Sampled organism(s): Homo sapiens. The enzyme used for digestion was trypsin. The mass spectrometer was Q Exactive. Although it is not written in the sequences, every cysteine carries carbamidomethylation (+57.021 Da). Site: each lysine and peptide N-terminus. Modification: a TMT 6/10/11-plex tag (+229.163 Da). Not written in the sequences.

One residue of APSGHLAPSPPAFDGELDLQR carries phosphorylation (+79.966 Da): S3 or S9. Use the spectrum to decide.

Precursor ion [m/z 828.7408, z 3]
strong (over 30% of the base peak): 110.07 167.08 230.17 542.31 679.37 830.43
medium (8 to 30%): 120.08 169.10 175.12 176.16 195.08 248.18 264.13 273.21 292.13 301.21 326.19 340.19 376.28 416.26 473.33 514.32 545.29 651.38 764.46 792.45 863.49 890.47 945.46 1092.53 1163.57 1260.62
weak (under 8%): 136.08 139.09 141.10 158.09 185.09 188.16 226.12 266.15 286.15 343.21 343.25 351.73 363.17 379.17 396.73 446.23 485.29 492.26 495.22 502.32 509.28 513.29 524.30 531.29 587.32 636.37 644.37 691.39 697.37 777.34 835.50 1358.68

Site: S9. Peptide: APSGHLAPS(ph)PPAFDGELDLQR. What is seen for b5++ at 340.19, b4 at 542.31 and b5 at 679.37 fits S9 and does not fit S3.

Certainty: confident
Labelled peaks: 175.12: y1; 416.26: y3; 531.29: y4; 266.15: y4++; 644.37: y5; 830.43: y7; 945.46: y8; 1092.53: y9; 1163.57: y10; 1260.62: y11; 301.21: b1; 485.29: b3; 542.31: b4; 679.37: b5; 340.19: b5++; 792.45: b6; 396.73: b6++; 863.49: b7; 158.09: y1-NH3; 286.15: y2-NH3; 524.30: b4-H2O; 273.21: a1; 514.32: a4; 651.38: a5; 764.46: a6; 835.50: a7; 141.10: int AP-CO; 167.08: int PS-H2O; 169.10: int AP; 185.09: int PS; 379.17: int PSGH; 492.26: int PSGHL; 110.07: imm. H; 120.08: imm. F; 230.17: intact tag